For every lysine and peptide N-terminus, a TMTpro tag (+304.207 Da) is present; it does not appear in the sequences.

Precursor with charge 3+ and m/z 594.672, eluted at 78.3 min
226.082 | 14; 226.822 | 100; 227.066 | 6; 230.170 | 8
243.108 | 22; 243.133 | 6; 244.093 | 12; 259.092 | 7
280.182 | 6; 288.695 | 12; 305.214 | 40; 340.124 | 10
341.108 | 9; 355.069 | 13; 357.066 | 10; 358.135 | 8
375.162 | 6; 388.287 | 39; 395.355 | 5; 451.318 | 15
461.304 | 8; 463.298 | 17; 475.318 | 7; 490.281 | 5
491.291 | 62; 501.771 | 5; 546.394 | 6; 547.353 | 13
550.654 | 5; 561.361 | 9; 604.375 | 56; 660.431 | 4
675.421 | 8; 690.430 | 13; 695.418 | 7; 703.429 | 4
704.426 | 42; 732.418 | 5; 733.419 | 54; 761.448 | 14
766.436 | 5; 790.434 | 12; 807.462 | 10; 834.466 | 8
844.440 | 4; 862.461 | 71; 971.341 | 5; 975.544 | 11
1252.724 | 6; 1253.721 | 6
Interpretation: WLEELKNQN (confident)
Modified residues: only the fixed ones
Molecular formula: C68[13C]14H130N16[15N]4O23
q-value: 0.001
Protein match: Dephospho-CoA kinase (coaE, Q6MIK8)
Protein's organism: Bdellovibrio bacteriovorus
Neutral mass: 1780.994 Da
Order not shown by the fragments: Q8-N9
Matched peaks: 862.46 (b4), 491.29 (b1), 604.38 (b2), 733.42 (b3), 704.43 (b6²⁺), 305.21 (whole tag), 243.11 (y2-H2O), 463.30 (a1), 761.45 (b7²⁺), 547.35 (KN internal), 244.09 (y2-NH3), 790.43 (y4-NH3), 975.54 (b5), 807.46 (y4), 358.14 (y3-NH3), 834.47 (a4), 259.09 (EE internal), 695.42 (b6-H2O²⁺), 546.39 (LK internal), 243.13 (LE internal), 375.16 (y3), 660.43 (LKN internal)

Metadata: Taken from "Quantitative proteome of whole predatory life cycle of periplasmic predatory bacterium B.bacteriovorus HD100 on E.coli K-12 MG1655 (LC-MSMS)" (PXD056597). The biological material was derived from Bdellovibrio bacteriovorus HD100. Protease used: trypsin. Note that the instrument was Orbitrap Fusion Lumos.